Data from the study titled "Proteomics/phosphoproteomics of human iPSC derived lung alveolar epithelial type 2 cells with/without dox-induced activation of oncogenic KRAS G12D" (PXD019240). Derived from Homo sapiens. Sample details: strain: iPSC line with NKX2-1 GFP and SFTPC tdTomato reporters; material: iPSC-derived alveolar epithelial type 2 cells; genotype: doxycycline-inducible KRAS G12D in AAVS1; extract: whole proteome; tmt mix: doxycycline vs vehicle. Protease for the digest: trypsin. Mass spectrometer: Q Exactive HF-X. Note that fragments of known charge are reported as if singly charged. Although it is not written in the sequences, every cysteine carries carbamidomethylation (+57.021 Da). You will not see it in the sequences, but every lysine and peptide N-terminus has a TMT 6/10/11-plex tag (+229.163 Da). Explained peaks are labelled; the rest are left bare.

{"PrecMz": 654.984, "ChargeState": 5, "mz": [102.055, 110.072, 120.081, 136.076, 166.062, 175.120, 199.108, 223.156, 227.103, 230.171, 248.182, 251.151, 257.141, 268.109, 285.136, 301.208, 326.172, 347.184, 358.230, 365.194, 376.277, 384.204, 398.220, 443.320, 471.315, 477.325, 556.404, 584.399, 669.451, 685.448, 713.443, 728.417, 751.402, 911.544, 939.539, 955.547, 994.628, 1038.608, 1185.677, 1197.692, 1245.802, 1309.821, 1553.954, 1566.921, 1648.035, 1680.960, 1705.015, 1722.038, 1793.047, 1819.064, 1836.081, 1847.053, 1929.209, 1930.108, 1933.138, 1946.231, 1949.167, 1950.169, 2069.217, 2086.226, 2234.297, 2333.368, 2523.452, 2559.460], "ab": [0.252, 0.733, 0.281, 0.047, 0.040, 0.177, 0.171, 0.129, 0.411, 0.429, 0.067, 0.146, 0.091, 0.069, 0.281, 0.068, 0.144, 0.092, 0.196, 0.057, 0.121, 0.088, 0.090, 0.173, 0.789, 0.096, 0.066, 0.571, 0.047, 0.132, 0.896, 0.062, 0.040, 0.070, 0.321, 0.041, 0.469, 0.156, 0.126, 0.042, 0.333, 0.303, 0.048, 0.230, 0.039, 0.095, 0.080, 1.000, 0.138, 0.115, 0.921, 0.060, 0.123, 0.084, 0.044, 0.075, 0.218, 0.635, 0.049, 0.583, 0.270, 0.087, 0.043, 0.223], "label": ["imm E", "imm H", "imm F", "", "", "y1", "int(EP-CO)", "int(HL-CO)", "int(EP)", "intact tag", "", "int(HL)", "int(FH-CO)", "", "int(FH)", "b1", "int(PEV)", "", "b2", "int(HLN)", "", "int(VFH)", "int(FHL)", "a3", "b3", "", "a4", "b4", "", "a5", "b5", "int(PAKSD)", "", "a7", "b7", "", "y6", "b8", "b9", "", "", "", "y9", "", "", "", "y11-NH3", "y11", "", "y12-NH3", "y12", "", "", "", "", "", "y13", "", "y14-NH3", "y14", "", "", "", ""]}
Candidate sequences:
* AGLLEPEVFHLNPAKSDTITFKR [0.99]
Mods: only the fixed ones
Theoretical neutral mass: 3269.8745 Da
Explained intensity: 75%
Bond coverage: 14 of 22
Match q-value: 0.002
Organism: Homo sapiens
Observed mass: 3269.884 Da
Residues whose order the peaks leave open: P6-E7, P13-A14, K15-D17, T18-K22